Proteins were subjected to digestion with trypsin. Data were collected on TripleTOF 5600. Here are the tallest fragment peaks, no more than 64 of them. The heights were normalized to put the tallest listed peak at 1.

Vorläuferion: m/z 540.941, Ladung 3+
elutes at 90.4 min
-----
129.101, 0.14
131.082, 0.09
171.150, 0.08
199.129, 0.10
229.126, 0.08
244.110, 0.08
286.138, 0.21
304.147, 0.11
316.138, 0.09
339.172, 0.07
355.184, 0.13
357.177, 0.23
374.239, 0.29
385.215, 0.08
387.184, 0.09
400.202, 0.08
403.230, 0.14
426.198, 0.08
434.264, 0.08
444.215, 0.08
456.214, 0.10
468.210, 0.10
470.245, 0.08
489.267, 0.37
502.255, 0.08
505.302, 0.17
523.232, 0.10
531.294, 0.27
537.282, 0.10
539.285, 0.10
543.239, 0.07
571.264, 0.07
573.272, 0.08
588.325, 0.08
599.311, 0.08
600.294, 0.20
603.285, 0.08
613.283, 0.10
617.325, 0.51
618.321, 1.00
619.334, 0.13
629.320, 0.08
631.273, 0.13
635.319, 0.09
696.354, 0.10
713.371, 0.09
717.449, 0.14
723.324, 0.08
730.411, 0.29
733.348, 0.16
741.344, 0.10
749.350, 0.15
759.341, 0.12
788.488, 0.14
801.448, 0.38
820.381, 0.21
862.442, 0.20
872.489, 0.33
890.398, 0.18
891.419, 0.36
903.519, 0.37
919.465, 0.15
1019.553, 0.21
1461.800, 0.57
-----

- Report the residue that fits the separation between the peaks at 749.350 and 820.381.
  With a residue mass of 71.037, alanine (A) matches the gap of 71.031.

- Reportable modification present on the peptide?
  No, there is none to report.

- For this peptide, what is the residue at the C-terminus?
  K, lysine.

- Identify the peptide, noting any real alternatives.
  {"GTADEKFAALQDAGVK": "probable"}

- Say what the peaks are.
  374.24 y4 | 489.27 y5 | 617.33 y6 | 730.41 y7 | 801.45 y8 | 872.49 y9 | 1019.55 y10 | 696.35 y13(2+) | 749.35 b7 | 820.38 b8 | 891.42 b9 | 129.10 y1-H2O | 599.31 y6-H2O | 600.29 y6-NH3 | 131.08 a2 | 357.18 internal-LQD

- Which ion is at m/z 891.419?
  That's b9 at m/z 891.419, in other words the first 9 residues (GTADEKFAA), charge 1+.

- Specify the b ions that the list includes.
  b7, b8 and b9.